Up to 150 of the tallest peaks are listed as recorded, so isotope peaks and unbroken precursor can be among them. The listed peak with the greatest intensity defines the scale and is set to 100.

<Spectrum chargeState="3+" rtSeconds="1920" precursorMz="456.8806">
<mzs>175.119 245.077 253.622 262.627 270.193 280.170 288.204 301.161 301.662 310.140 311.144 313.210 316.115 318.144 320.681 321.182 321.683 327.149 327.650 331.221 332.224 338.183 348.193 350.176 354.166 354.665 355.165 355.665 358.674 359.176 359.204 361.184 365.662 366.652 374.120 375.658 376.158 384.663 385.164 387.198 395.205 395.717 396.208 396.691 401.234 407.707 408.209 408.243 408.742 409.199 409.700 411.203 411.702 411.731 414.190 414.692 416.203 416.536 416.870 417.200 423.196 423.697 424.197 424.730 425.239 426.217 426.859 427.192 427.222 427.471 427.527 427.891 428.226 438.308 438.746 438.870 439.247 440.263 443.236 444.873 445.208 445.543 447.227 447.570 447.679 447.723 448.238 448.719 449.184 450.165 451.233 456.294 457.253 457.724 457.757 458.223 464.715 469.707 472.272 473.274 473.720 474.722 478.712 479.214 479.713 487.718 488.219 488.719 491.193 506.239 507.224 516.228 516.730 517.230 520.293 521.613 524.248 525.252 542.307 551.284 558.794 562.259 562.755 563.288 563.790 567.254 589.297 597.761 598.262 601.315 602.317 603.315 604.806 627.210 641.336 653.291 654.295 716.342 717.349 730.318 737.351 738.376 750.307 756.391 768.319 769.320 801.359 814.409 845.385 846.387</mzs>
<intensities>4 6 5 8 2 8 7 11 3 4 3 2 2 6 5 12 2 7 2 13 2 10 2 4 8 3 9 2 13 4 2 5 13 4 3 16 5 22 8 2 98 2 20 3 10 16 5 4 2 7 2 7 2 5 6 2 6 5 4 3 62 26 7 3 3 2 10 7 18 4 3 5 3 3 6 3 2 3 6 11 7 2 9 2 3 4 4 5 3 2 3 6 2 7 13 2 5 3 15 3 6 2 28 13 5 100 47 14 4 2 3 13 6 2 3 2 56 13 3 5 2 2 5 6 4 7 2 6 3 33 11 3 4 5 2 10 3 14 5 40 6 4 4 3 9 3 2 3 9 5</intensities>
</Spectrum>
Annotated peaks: b8++ (487.72), y3 (395.21), b7++ (423.20), y4 (524.25), b8++ isotope (488.22), b5 (601.32), b8-H2O++ (478.71), b7++ isotope (423.70), y6++ (384.66), y3 isotope (396.21), y6-H2O++ (375.66), b4 (472.27), b8++ 2nd isotope (488.72), b6 (716.34), b8-H2O++ isotope (479.21), b9++ (516.23), y4 isotope (525.25), b6++ (358.67), b5 isotope (602.32), b5++ (301.16), y5 (653.29), b3 (401.23), y2 (338.18), y6 (768.32), b7 (845.39), y4++ (262.63), y6++ isotope (385.16), b7++ 2nd isotope (424.20), y5++ (327.15), y5-H2O++ (318.14), b7-H2O++ (414.19), b10++ (597.76), b9++ isotope (516.73), int ED (245.08), b6 isotope (717.35), y6-H2O++ isotope (376.16), b8-H2O++ 2nd isotope (479.71), y4-H2O++ (253.62), b7 isotope (846.39), y1 (175.12), y6-H2O (750.31), b6++ isotope (359.18), y6 isotope (769.32), b10++ isotope (598.26), int EDE (374.12), b4 isotope (473.27), y5 isotope (654.30), b5 2nd isotope (603.32), y7++ (449.18), y4-NH3 (507.22), b5++ isotope (301.66), y5++ isotope (327.65), b9++ 2nd isotope (517.23), b2 (270.19), int AED (316.12), y4-H2O (506.24), b7-H2O++ isotope (414.69)
Plausible peptides: {"RLMAEDEEGYR": "99%"}
Mods: none | Elemental formula: C56H89N17O21S | Precursor error: +4.4 ppm | Bonds covered: 9 of 10 | Residues the ladder does not order: R1-L2

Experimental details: The sample under study is from Mus musculus. Conditions of this sample: strain: mouse embryonic stem cells; material: nuclear extract; treatment: DSSO cross-linking; extract: anti-ARID1A immunoprecipitation, high-pH reversed-phase fractionated. Proteolytic enzyme: trypsin. MS/MS on Orbitrap Fusion Lumos, fragmentation by CID.